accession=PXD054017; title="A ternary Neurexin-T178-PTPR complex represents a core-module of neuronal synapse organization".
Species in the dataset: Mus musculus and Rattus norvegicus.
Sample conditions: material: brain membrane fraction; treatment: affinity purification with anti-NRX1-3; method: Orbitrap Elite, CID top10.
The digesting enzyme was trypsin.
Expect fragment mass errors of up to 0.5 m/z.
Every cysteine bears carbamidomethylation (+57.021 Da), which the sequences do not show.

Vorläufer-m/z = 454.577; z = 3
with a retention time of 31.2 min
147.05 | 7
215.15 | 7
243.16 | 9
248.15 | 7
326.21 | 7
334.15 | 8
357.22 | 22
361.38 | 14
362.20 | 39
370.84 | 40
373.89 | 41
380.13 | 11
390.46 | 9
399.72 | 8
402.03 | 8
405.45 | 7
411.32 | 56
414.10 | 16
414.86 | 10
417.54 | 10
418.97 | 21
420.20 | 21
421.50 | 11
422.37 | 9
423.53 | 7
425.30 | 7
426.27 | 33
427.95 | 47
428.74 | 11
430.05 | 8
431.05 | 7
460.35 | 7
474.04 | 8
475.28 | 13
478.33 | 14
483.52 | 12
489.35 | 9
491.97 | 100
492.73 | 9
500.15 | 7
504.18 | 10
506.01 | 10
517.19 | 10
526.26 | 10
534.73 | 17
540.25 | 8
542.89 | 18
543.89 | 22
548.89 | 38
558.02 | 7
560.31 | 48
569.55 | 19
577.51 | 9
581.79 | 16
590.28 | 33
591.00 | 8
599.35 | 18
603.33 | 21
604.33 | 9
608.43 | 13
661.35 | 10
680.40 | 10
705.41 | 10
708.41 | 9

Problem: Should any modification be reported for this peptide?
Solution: No, there is none to report.

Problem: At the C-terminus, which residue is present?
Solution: Lysine (K).

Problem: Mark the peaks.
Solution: {"y1": 147.05, "a2": 215.15, "b2": 243.16, "y2": 248.15, "y3": 361.38, "y6^2": 370.84, "y9^3": 373.89, "b3 or b6^2": 380.13, "b4-H2O": 475.28, "y4": 489.35, "y8^2": 491.97, "b9-H2O^2": 548.89, "b9^2": 558.02, "y9^2": 560.31, "y5": 603.33, "y5 isotope": 604.33}

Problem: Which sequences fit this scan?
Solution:
#1 ELHLEHNQLTK | confident, 99%